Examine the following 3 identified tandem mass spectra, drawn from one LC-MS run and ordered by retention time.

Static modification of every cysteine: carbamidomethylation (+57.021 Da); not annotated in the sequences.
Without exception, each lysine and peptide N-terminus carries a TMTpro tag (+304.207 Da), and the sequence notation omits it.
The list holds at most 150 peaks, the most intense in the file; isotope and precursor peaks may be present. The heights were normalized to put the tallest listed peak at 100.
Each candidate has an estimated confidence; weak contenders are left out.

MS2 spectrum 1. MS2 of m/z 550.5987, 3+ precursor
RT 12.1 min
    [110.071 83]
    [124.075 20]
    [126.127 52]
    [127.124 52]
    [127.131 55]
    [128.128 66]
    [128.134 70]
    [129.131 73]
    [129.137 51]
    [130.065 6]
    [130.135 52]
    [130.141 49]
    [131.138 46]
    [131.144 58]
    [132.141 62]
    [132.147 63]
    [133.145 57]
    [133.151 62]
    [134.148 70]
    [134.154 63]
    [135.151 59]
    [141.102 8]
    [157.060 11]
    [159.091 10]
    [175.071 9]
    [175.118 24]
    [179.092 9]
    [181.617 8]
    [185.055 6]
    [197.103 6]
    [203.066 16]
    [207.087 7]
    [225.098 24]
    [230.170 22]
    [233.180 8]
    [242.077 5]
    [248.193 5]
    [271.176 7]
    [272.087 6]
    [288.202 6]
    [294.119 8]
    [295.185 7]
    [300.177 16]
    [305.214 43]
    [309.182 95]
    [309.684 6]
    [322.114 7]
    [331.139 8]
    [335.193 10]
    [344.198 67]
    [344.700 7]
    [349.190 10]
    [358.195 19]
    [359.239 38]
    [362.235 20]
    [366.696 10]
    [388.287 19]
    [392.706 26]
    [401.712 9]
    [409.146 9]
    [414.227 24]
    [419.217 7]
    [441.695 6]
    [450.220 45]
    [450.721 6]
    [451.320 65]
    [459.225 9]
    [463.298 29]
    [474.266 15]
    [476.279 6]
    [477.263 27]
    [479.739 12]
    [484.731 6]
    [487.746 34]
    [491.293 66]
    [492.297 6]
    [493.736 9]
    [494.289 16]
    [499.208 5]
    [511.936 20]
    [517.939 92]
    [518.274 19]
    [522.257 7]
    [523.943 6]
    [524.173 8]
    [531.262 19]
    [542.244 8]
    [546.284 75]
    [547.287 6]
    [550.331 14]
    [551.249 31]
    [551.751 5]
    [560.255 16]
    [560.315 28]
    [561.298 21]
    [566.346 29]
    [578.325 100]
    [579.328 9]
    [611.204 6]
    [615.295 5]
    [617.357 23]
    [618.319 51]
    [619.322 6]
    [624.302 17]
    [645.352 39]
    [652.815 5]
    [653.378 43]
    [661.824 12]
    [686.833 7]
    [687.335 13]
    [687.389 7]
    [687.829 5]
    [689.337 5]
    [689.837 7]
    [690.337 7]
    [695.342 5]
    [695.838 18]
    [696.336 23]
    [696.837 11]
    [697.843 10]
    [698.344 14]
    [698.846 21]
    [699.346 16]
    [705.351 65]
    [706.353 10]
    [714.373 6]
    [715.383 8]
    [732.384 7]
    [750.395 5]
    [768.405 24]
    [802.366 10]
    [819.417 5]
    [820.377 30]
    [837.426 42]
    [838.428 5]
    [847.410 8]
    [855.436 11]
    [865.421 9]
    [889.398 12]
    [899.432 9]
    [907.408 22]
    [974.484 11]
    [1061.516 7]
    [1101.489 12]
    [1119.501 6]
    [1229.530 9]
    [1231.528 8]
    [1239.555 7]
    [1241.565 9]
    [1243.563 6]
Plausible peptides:
1) WSHS[+79.9663]DSDK - near certain
PTMs: phosphorylation on S4 | Error: -0.0 ppm | Bond coverage: 7 of 7 | Order not shown by the fragments: none
Peaks accounted for:
imm(H) 110.071
reporter ion 126.127
reporter ion 127.124
reporter ion 127.131
reporter ion 128.128
reporter ion 128.134
reporter ion 129.131
reporter ion 129.137
reporter ion 130.135
reporter ion 130.141
reporter ion 131.138
reporter ion 131.144
reporter ion 132.141
reporter ion 132.147
reporter ion 133.145
reporter ion 133.151
reporter ion 134.148
reporter ion 134.154
reporter ion 135.151
imm(W) 159.091
whole tag 305.214
b3-H2O^2+ 349.190
b3^2+ 358.195
b4-H3PO4^2+ 392.706
y5-H3PO4^2+ 419.217
b4^2+ 441.695
b5-H3PO4^2+ 450.220
b5-H3PO4^2+ M+1 450.721
y1 451.320
a1 463.298
y6-H3PO4^2+ 487.746
b1 491.293
b1 M+1 492.297
b6-H3PO4^2+ 493.736
b5^2+ 499.208
prec-H3PO4^3+ 517.939
prec-H3PO4^3+ M+1 518.274
y7-H3PO4^2+ 531.262
b2-H2O 560.315
y2 566.346
b2 578.325
b2 M+1 579.328
y3 653.378
a3 687.389
b3 715.383
y4-H2O 750.395
y4 768.405
y5-H3PO4 837.426
y5-H3PO4 M+1 838.428
b5-H3PO4 899.432
y6-H3PO4 974.484
y7-H3PO4 1061.516
b7-H3PO4 1101.489

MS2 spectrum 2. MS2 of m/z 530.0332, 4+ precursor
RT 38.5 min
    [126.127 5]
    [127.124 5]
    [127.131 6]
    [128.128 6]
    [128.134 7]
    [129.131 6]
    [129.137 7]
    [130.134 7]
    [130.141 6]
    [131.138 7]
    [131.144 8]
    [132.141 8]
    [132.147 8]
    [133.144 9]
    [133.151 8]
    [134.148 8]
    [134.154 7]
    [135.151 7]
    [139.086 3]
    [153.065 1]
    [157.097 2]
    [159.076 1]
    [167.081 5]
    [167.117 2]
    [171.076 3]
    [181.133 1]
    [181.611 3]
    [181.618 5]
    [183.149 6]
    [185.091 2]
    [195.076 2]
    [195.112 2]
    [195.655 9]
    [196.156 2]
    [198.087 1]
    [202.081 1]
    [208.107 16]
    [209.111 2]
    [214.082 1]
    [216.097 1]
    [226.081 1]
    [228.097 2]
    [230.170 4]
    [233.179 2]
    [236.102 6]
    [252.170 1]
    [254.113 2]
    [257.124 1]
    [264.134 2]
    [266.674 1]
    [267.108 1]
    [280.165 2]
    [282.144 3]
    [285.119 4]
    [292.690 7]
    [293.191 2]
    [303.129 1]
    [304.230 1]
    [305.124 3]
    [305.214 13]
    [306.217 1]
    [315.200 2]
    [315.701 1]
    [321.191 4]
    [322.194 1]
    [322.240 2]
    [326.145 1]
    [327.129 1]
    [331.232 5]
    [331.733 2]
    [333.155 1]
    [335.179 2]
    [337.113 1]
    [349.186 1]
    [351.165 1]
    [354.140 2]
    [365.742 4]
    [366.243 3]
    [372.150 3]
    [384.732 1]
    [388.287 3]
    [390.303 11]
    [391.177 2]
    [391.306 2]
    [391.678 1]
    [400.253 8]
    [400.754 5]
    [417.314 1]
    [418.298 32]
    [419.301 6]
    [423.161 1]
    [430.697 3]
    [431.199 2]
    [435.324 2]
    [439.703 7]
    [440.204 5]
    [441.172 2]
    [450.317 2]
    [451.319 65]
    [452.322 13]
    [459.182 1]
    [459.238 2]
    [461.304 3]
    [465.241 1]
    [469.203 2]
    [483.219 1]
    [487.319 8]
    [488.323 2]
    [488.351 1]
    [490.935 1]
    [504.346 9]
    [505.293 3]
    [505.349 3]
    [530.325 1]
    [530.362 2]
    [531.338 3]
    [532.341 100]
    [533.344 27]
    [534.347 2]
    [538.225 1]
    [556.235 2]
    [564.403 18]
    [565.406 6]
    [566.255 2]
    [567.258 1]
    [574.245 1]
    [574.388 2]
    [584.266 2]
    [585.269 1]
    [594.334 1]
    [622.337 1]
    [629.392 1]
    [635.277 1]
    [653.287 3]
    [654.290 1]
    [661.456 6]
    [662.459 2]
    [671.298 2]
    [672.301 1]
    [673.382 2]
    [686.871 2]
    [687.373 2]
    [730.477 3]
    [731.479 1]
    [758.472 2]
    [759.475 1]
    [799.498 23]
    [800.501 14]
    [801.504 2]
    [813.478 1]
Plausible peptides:
1) INPPSSGGTSSS[+79.9663]PIK - very likely
PTMs: phosphorylation on S12 | Error: -1.2 ppm | Bond coverage: 7 of 14 | Order not shown by the fragments: P4-S5, S6-S12
Peaks accounted for:
reporter ion 126.127
reporter ion 127.124
reporter ion 127.131
reporter ion 128.128
reporter ion 128.134
reporter ion 129.131
reporter ion 129.137
reporter ion 130.134
reporter ion 130.141
reporter ion 131.138
reporter ion 131.144
reporter ion 132.141
reporter ion 132.147
reporter ion 133.144
reporter ion 133.151
reporter ion 134.148
reporter ion 134.154
reporter ion 135.151
int(PS-CO) 157.097
int(GT) 159.076
int(PS-H2O) 167.081
int(PP-CO) 167.117
int(PS) 185.091
int(PP) 195.112
int(GGT-H2O) 198.087
int(SGG) 202.081
int(GGT) 216.097
int(PPS-H2O) 264.134
int(PPS) 282.144
int(SGGT) 303.129
whole tag 305.214
whole tag M+1 306.217
y3^2+ 331.232
y3^2+ M+1 331.733
y4-H3PO4^2+ 365.742
y4-H3PO4^2+ M+1 366.243
a1 390.303
a1 M+1 391.306
b1 418.298
b1 M+1 419.301
y1 451.319
y1 M+1 452.322
int(PPSSGG) 483.219
a2 504.346
a2 M+1 505.349
b2 532.341
b2 M+1 533.344
b2 M+2 534.347
y2 564.403
y2 M+1 565.406
b3 629.392
y3 661.456
y3 M+1 662.459
y4-H3PO4 730.477
y4-H3PO4 M+1 731.479
b5 813.478

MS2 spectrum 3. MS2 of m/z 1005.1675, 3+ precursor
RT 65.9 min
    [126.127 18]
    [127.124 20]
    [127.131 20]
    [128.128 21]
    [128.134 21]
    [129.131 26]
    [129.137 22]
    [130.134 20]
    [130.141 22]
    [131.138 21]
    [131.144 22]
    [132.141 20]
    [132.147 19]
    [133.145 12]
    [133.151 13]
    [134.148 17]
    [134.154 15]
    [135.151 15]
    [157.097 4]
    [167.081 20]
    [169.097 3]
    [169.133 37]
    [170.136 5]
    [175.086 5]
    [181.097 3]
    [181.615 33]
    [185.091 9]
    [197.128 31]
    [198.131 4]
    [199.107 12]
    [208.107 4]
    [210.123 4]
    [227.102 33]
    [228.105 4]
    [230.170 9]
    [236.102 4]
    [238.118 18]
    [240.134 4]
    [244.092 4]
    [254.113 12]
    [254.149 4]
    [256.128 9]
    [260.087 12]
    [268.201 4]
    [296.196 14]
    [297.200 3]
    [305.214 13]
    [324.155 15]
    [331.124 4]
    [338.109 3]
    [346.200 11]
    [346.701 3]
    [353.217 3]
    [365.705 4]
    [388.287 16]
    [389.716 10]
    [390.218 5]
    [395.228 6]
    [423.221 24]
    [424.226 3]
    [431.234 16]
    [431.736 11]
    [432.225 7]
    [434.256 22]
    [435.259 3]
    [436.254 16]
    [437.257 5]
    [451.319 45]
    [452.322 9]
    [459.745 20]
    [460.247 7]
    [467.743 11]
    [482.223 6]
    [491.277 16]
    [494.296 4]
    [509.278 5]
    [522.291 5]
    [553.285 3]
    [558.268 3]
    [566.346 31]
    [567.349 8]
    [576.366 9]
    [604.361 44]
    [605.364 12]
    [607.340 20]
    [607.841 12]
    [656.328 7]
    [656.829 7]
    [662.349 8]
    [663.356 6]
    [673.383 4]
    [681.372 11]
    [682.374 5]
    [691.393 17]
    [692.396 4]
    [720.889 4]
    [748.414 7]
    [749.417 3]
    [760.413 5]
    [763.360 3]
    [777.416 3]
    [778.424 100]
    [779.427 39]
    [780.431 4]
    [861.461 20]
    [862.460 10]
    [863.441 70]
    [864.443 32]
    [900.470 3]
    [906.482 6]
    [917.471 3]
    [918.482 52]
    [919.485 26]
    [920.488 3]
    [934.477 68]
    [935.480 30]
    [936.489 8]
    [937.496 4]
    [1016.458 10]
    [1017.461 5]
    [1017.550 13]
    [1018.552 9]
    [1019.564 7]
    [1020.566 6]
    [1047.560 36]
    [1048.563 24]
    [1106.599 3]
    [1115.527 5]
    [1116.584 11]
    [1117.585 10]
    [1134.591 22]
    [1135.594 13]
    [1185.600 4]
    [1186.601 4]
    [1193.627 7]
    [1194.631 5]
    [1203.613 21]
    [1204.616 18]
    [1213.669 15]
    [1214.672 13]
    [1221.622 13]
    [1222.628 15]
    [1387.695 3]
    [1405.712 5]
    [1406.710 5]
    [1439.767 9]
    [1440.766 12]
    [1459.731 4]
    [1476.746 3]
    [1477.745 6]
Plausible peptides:
1) EGLSGDALSSPSAPEPVVGT[+79.9663]PDDK - near certain
PTMs: phosphorylation on T20 | Error: -0.6 ppm | Bond coverage: 19 of 23 | Order not shown by the fragments: P11-S12, P14-E15, P16-V17, G19-T20
Peaks accounted for:
reporter ion 126.127
reporter ion 127.124
reporter ion 127.131
reporter ion 128.128
reporter ion 128.134
reporter ion 129.131
reporter ion 129.137
reporter ion 130.134
reporter ion 130.141
reporter ion 131.138
reporter ion 131.144
reporter ion 132.141
reporter ion 132.147
reporter ion 133.145
reporter ion 133.151
reporter ion 134.148
reporter ion 134.154
reporter ion 135.151
int(VG) 157.097
int(SP-H2O) 167.081
int(AP) 169.097
int(PV-CO) 169.133
int(PV-CO) M+1 170.136
int(SP) 185.091
int(PV) 197.128
int(PV) M+1 198.131
int(PE-CO) 199.107
int(PE) 227.102
int(PE) M+1 228.105
int(PSA-H2O) 238.118
int(GDA) 244.092
int(PSA) 256.128
int(SGD) 260.087
int(PVV) 296.196
int(PVV) M+1 297.200
whole tag 305.214
int(PEP) 324.155
int(SGDA) 331.124
int(VGT[+79.9663]) 338.109
int(PVVG) 353.217
y4^2+ 389.716
y4^2+ M+1 390.218
int(PEPV) 423.221
int(PEPV) M+1 424.226
y5-H3PO4^2+ 431.234
y5-H3PO4^2+ M+1 431.736
b1 434.256
b1 M+1 435.259
y1 451.319
y1 M+1 452.322
y6-H3PO4^2+ 459.745
y6-H3PO4^2+ M+1 460.247
int(PSAPE) 482.223
b2 491.277
y7-H3PO4^2+ 509.278
int(PEPVV) 522.291
y7^2+ 558.268
y2 566.346
y2 M+1 567.349
a3 576.366
b3 604.361
b3 M+1 605.364
y9-H3PO4^2+ 607.340
y9-H3PO4^2+ M+1 607.841
y9^2+ 656.328
y9^2+ M+1 656.829
b4-H2O 673.383
y3 681.372
y3 M+1 682.374
b4 691.393
b4 M+1 692.396
b5 748.414
b5 M+1 749.417
y4-H2O 760.413
y4 778.424
y4 M+1 779.427
y4 M+2 780.431
y5-H3PO4 861.461
y5-H3PO4 M+1 862.460
b6 863.441
b6 M+1 864.443
a7 906.482
y6-H3PO4 918.482
y6-H3PO4 M+1 919.485
y6-H3PO4 M+2 920.488
b7 934.477
b7 M+1 935.480
b7 M+2 936.489
b7 M+3 937.496
y6 1016.458
y6 M+1 1017.461
y7-H3PO4 1017.550
y7-H3PO4 M+1 1018.552
a8 1019.564
a8 M+1 1020.566
b8 1047.560
b8 M+1 1048.563
a9 1106.599
y7 1115.527
b9-H2O 1116.584
b9-H2O M+1 1117.585
b9 1134.591
b9 M+1 1135.594
a10 1193.627
a10 M+1 1194.631
b10-H2O 1203.613
b10-H2O M+1 1204.616
y9-H3PO4 1213.669
y9-H3PO4 M+1 1214.672
b10 1221.622
b10 M+1 1222.628
b12-H2O 1387.695
b12 1405.712
b12 M+1 1406.710
y11-H3PO4 1439.767
y11-H3PO4 M+1 1440.766
b13 1476.746

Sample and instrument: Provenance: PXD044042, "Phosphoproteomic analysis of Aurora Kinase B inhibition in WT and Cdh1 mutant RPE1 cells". The sample comes from Homo sapiens. The peptides come from proteins digested with trypsin. Spectra were recorded on Orbitrap Eclipse using HCD fragmentation.